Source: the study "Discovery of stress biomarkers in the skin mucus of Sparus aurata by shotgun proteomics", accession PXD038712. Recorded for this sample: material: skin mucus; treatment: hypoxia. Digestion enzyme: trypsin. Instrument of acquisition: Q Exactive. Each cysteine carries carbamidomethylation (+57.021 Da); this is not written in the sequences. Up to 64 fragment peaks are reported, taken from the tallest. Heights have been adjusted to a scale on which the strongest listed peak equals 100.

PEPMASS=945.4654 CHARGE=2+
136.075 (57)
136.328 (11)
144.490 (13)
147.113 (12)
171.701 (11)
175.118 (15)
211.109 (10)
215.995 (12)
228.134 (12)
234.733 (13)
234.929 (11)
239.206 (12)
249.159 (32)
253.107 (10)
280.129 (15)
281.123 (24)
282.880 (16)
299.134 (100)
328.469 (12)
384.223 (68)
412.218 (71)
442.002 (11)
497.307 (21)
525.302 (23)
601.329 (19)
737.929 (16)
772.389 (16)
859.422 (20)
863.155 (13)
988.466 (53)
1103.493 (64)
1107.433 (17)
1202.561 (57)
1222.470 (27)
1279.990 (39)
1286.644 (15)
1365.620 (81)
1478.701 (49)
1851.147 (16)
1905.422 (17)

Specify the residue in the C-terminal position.
The residue is arginine (R).

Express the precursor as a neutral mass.
A neutral mass of 1888.916 Da follows from (m/z − 1.00728) × 2.

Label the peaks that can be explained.
- y1, 175.118
- y5, 601.329
- y7, 772.389
- y8, 859.422
- y9, 988.466
- y10, 1103.493
- y11, 1202.561
- y12, 1365.620
- y13, 1478.701
- b3, 299.134
- b4, 412.218
- b5, 525.302
- b3-18, 281.123
- a4, 384.223
- a5, 497.307
- internal-NI, 228.134
- immonium Y, 136.075

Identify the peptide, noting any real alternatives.
PSNILYVDESGNPESIR (99%)

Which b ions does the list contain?
b3, b4 and b5.

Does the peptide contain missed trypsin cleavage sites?
None present.

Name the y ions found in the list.
y1, y5, y7, y8, y9, y10, y11, y12 and y13.